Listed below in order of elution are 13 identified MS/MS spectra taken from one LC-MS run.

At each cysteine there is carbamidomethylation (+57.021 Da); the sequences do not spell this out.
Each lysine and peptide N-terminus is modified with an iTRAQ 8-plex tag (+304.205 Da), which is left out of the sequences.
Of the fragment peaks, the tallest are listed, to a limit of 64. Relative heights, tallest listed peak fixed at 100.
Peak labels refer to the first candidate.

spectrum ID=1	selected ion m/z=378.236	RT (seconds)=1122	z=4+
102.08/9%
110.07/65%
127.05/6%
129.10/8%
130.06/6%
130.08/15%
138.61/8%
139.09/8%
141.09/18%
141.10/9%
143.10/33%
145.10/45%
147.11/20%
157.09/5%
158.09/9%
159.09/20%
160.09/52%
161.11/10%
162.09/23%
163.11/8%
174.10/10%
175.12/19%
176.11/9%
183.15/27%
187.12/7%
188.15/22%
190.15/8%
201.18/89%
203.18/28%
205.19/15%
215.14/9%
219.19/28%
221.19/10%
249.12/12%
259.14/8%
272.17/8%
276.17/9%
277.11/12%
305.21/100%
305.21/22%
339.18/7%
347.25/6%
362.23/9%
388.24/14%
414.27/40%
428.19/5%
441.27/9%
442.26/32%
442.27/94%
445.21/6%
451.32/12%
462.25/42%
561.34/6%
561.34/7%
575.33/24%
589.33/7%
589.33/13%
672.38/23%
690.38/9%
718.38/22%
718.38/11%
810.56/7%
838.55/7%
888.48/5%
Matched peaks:
* 175.12 = y1 +R
* 276.17 = y2 +T
* 462.25 = y3 +W
* 575.33 = y4 +I
* 672.38 = y5 +P
* 838.55 = b2 +TK
* 259.14 = y2-NH3
* 445.21 = y3-NH3
* 810.56 = a2
* 159.09 = imm. W
* 305.21 = intact tag
Match: TKPIWTR [0.90]
Modified residues: only the fixed ones; Backbone bonds with an ion: 5 of 6; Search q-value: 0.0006

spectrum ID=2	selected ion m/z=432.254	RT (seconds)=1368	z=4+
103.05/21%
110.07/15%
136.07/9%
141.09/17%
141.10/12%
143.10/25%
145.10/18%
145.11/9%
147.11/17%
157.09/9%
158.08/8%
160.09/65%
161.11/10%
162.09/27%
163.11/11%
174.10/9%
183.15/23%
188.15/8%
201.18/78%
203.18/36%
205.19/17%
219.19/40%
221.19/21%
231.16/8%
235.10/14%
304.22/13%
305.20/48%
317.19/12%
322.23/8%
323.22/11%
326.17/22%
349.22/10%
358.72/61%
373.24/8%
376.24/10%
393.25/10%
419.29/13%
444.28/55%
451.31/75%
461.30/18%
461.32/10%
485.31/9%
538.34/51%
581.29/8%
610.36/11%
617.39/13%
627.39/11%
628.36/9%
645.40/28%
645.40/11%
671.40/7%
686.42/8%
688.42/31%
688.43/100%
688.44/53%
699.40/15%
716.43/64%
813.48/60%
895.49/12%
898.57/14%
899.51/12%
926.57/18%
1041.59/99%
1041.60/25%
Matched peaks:
* 451.31 = y1 +K
* 538.34 = y2 +S
* 461.32 = b1 +R
* 231.16 = b1++
* 645.40 = b3 +PS
* 716.43 = b4 +A
* 358.72 = b4++
* 813.48 = b5 +P
* 926.57 = b6 +I
* 1041.60 = b7 +D
* 627.39 = b3-H2O
* 628.36 = b3-NH3
* 699.40 = b4-NH3
* 617.39 = a3
* 688.43 = a4
* 898.57 = a6
* 326.17 = int. PID
* 581.29 = int. PSAPID
Match: RPSAPIDFSK [0.99]
Modified residues: only the fixed ones; Backbone bonds with an ion: 8 of 9; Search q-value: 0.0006

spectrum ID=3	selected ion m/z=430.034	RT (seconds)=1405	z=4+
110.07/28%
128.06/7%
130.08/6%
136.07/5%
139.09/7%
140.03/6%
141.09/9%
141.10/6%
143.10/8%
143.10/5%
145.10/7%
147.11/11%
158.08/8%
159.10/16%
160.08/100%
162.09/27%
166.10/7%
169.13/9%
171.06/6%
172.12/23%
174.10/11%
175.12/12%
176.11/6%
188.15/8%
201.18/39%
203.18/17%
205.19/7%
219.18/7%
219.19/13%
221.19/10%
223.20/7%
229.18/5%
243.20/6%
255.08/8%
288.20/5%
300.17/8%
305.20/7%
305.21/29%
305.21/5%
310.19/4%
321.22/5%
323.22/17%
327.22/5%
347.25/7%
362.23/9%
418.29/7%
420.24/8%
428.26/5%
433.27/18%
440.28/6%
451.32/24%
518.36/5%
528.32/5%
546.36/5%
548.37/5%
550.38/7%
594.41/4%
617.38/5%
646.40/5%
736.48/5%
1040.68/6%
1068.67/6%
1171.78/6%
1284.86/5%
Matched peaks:
* 451.32 = y1 +K
* 550.38 = y2 +V
* 1171.78 = y8
* 1284.86 = y9 +I
* 433.27 = b1 +Q
* 546.36 = b2 +I
* 1068.67 = b7
* 518.36 = a2
* 1040.68 = a7
Match: QIIGRPVVVK [0.90]
Modified residues: only the fixed ones; Backbone bonds with an ion: 5 of 9; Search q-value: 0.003

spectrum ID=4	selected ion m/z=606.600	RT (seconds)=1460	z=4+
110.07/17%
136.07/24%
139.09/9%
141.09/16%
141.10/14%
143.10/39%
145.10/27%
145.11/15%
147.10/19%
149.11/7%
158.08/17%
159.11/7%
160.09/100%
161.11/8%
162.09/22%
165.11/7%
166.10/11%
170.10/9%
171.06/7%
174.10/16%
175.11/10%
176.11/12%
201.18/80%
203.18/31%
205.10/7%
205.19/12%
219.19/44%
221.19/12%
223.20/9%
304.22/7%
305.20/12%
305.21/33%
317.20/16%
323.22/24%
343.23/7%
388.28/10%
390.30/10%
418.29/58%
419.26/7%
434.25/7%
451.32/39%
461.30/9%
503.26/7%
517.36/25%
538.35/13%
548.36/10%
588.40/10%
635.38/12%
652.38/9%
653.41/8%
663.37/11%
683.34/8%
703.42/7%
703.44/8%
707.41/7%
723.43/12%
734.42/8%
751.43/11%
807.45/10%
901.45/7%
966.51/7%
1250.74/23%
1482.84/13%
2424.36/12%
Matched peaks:
* 451.32 = y1 +K
* 538.35 = y2 +S
* 652.38 = y3 +N
* 723.43 = y4 +A
* 418.29 = b1 +I
* 517.36 = b2 +V
* 588.40 = b3 +A
* 703.42 = b4 +D
* 1250.74 = b6 +KD
* 707.41 = b7++ +Y
* 807.45 = y5-NH3
* 1482.84 = b8-H2O
* 390.30 = a1
* 136.07 = imm. Y
* 305.21 = intact tag
Match: IVADKDYSVTANSK [0.99]
Modified residues: only the fixed ones; Backbone bonds with an ion: 10 of 13; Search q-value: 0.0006

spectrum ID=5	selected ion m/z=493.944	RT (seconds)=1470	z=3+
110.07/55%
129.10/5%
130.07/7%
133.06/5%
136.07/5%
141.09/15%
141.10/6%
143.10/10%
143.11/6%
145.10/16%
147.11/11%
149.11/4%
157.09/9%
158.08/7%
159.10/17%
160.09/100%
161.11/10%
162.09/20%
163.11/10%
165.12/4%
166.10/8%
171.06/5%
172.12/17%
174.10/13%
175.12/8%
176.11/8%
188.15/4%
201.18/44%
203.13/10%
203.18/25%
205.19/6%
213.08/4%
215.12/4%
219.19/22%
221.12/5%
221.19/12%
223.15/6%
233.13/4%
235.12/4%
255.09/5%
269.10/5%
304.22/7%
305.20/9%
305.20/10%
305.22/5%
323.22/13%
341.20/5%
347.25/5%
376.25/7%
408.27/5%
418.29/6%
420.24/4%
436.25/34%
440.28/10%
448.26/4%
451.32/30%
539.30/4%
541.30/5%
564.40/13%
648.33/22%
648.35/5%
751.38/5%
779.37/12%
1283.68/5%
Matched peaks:
* 451.32 = y1 +K
* 564.40 = y2 +I
* 436.25 = b1 +M
* 648.33 = b3 +PD
* 779.37 = b4 +M
* 751.38 = a4
* 110.07 = imm. H
Match: MPDMHIK [0.98]
Modified residues: only the fixed ones; Backbone bonds with an ion: 5 of 6; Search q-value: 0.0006

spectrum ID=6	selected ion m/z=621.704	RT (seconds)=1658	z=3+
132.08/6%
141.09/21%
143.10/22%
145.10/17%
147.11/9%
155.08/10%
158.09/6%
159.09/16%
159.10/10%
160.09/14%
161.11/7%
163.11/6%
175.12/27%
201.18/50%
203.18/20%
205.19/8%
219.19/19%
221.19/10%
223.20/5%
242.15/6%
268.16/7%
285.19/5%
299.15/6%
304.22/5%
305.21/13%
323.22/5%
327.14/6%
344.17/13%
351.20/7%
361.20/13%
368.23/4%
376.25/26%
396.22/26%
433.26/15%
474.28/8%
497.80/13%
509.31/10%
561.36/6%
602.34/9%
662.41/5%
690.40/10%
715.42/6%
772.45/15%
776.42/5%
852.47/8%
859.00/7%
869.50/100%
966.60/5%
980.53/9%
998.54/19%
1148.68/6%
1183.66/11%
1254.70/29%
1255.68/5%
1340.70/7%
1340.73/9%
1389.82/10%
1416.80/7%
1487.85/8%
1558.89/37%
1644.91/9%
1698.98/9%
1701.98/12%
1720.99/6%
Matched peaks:
* 175.12 = y1 +R
* 361.20 = y2 +W
* 474.28 = y3 +I
* 602.34 = y4 +Q
* 715.42 = y5 +L
* 772.45 = y6 +G
* 869.50 = y7 +P
* 998.54 = y8 +E
* 1487.85 = y10 +GK
* 376.25 = b1 +A
* 433.26 = b2 +G
* 497.80 = b4++ +KE
* 1148.68 = b6 +PG
* 1389.82 = b8 +LQ
* 158.09 = y1-NH3
* 344.17 = y2-NH3
* 852.47 = y7-NH3
* 980.53 = y8-H2O
* 268.16 = int. PGL
* 396.22 = int. PGLQ
* 509.31 = int. PGLQI
* 159.09 = imm. W
Match: AGKEPGLQIWR [0.99]
Modified residues: only the fixed ones; Backbone bonds with an ion: 10 of 10; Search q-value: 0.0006

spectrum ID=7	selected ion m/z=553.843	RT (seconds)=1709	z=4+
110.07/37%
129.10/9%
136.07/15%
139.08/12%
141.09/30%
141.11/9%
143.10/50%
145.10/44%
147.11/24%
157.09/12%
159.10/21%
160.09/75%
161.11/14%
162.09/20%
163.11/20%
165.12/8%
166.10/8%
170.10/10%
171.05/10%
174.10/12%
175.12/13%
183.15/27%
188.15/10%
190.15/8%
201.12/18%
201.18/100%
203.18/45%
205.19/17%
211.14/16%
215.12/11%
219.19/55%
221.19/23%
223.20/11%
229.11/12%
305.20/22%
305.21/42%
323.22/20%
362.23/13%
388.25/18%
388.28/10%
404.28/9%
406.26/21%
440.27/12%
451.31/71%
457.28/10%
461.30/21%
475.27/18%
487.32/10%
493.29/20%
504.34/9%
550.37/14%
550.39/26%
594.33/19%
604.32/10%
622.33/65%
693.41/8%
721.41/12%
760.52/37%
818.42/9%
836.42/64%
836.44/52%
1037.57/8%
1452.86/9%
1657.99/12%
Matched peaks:
* 451.31 = y1 +K
* 550.39 = y2 +V
* 760.52 = y4 +PL
* 406.26 = b1 +T
* 493.29 = b2 +S
* 622.33 = b3 +E
* 721.41 = b4 +V
* 836.42 = b5 +D
* 1452.86 = b8 +LAK
* 475.27 = b2-H2O
* 604.32 = b3-H2O
* 818.42 = b5-H2O
* 594.33 = a3
Match: TSEVDLAKPLVK [0.99]
Modified residues: only the fixed ones; Backbone bonds with an ion: 8 of 11; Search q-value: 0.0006

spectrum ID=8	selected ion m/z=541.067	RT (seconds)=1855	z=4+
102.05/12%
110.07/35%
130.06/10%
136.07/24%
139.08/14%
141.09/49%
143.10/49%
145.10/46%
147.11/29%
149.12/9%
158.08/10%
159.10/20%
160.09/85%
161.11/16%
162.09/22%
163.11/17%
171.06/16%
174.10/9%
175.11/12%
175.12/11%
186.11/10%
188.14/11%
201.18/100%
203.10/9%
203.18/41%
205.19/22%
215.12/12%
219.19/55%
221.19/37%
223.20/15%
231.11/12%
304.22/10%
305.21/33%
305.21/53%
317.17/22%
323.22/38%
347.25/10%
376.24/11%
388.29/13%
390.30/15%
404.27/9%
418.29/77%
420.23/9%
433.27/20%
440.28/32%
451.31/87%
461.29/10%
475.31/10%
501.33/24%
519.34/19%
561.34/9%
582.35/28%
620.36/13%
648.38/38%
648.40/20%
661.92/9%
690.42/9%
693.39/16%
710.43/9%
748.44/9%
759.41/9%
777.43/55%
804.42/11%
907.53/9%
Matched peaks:
* 451.31 = y1 +K
* 582.35 = y2 +M
* 420.23 = y4++ +EQ
* 418.29 = b1 +L
* 519.34 = b2 +T
* 648.38 = b3 +E
* 777.43 = b4 +E
* 661.92 = b6++ +LK
* 693.39 = y3-NH3
* 748.44 = y7-H2O++
* 501.33 = b2-H2O
* 759.41 = b4-H2O
* 390.30 = a1
* 102.05 = imm. E
* 305.21 = intact tag
Match: LTEELKEQMK [0.99]
Modified residues: only the fixed ones; Backbone bonds with an ion: 7 of 9; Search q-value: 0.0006

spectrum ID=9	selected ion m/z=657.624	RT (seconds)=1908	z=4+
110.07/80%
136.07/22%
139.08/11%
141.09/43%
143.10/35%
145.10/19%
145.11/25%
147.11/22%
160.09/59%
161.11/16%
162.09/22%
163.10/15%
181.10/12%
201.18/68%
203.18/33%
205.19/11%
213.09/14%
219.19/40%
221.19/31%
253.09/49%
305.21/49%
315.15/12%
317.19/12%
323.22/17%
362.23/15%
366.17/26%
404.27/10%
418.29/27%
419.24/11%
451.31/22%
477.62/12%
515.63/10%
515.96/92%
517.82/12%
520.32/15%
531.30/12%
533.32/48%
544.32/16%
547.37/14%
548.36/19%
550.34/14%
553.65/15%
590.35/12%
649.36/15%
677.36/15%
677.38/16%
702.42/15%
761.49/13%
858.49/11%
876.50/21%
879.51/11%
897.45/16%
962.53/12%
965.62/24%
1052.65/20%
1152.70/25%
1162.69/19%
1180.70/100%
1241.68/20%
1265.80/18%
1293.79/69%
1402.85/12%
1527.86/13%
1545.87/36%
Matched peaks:
* 451.31 = y1 +K
* 548.36 = y2 +P
* 702.42 = y7++
* 362.23 = b1 +G
* 677.36 = b3 +WE
* 897.45 = b5 +YG
* 520.32 = a2
* 649.36 = a3
* 136.07 = imm. Y
* 305.21 = intact tag
Match: GWEYGITIPPDNKPK [0.90]
Modified residues: only the fixed ones; Backbone bonds with an ion: 6 of 14; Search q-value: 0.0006

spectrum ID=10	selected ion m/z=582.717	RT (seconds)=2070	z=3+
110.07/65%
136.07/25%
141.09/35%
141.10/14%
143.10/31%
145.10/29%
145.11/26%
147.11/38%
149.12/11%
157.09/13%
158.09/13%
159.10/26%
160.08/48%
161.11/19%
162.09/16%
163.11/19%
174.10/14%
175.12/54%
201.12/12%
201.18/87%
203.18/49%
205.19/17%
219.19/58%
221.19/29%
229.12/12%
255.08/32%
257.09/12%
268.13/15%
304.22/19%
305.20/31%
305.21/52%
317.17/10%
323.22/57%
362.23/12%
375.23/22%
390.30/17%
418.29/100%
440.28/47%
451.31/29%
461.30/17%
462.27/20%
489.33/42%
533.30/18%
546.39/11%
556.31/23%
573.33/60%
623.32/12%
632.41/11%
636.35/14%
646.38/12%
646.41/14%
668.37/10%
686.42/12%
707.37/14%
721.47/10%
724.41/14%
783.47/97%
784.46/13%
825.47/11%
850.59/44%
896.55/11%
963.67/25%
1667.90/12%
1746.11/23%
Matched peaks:
* 175.12 = y1 +R
* 375.23 = y3 +SL
* 573.33 = y5 +PT
* 686.42 = y6 +I
* 783.47 = y7 +P
* 896.55 = y8 +I
* 418.29 = b1 +I
* 850.59 = b2 +K
* 963.67 = b3 +I
* 158.09 = y1-NH3
* 390.30 = a1
Match: IKIPIPTSLR [0.99]
Modified residues: only the fixed ones; Backbone bonds with an ion: 7 of 9; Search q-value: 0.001

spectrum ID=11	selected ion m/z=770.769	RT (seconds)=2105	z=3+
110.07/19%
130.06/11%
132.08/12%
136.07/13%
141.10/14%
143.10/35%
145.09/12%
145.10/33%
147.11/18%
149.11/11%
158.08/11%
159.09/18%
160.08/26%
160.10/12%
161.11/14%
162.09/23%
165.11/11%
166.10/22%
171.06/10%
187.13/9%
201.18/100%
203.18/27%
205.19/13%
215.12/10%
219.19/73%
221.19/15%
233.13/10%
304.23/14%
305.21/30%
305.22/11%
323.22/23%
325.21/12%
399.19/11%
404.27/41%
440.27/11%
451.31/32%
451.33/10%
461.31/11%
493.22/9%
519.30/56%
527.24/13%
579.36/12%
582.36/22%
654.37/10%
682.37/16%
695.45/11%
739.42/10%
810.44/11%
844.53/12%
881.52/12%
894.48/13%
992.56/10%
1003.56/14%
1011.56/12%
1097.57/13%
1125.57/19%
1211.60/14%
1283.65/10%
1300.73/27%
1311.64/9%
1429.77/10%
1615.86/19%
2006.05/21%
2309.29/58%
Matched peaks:
* 451.31 = y1 +K
* 582.36 = y2 +M
* 695.45 = y3 +L
* 881.52 = y4 +W
* 1125.57 = y6 +DE
* 404.27 = b1 +V
* 519.30 = b2 +D
* 682.37 = b3 +Y
* 1300.73 = b6 +KAD
* 1429.77 = b7 +E
* 1615.86 = b8 +W
* 992.56 = y5-H2O
* 654.37 = a3
* 136.07 = imm. Y
* 159.09 = imm. W
Match: VDYKADEWLMK [0.99]
Modified residues: only the fixed ones; Backbone bonds with an ion: 9 of 10; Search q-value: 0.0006

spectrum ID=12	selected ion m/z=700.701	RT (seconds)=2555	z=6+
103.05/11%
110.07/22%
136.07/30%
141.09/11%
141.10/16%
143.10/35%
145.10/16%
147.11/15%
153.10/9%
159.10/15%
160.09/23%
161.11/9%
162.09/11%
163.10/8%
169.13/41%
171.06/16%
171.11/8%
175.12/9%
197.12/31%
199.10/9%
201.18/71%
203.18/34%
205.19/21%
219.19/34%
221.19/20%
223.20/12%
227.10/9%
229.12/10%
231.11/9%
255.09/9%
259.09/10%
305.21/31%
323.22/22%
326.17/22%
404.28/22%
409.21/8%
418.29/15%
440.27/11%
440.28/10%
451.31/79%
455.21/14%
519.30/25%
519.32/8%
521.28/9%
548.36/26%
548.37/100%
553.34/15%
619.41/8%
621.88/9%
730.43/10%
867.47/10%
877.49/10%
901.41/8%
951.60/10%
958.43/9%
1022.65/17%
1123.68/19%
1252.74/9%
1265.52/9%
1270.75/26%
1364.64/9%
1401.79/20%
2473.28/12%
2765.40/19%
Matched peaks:
* 451.31 = y1 +K
* 548.37 = y2 +P
* 619.41 = y3 +A
* 877.49 = y5 +EE
* 404.28 = b1 +V
* 519.30 = b2 +D
* 951.60 = b3 +K
* 1022.65 = b4 +A
* 1123.68 = b5 +T
* 1270.75 = b6 +F
* 1401.79 = b7 +M
* 2473.28 = b17
* 2765.40 = b19 +YE
* 730.43 = y4-H2O
* 553.34 = b5-H2O++
* 1252.74 = b6-H2O
* 455.21 = int. PVEE
* 136.07 = imm. Y
* 305.21 = intact tag
Match: VDKATFMVGSYGPRPEEYEFLTPVEEAPK [0.90]
Modified residues: only the fixed ones; Backbone bonds with an ion: 13 of 28; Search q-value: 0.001

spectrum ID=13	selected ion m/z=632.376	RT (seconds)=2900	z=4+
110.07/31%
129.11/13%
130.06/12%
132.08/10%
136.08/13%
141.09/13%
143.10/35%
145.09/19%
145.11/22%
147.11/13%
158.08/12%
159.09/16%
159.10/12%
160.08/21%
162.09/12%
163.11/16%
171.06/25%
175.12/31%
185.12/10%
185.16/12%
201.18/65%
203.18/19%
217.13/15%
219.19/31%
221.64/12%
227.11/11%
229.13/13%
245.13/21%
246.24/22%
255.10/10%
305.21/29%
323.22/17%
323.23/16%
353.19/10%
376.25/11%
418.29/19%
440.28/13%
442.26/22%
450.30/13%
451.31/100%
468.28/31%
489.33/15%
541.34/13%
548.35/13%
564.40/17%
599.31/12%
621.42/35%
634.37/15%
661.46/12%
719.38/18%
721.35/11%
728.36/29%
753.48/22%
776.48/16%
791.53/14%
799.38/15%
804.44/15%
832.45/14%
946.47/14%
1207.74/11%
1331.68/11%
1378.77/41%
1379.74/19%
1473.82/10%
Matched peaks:
* 451.31 = y1 +K
* 564.40 = y2 +L
* 621.42 = y3 +G
* 791.53 = y5 +GI
* 468.28 = b1 +Y
* 599.31 = b2 +M
* 728.36 = b3 +E
* 799.38 = b4 +A
* 946.47 = b5 +F
* 1378.77 = b6 +K
* 440.28 = a1
* 136.08 = imm. Y
* 305.21 = intact tag
Match: YMEAFKPFLGIGLK [0.99]
Modified residues: only the fixed ones; Backbone bonds with an ion: 10 of 13; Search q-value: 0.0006

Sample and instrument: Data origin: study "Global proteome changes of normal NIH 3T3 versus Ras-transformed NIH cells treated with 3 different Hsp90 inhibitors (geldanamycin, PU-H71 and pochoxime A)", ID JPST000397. Sample: Mus musculus. Experimental condition: material: cultured fibroblast cells; time: 24 h treatment; medium: DMEM with 10% fetal bovine serum; mixed in run: normal NIH-3T3 and Ras-transformed NIH-3T3 cells treated with vehicle (DMSO), geldanamycin, PU-H71 or pochoxime A. Digestion: trypsin. These spectra were measured on TripleTOF 5600.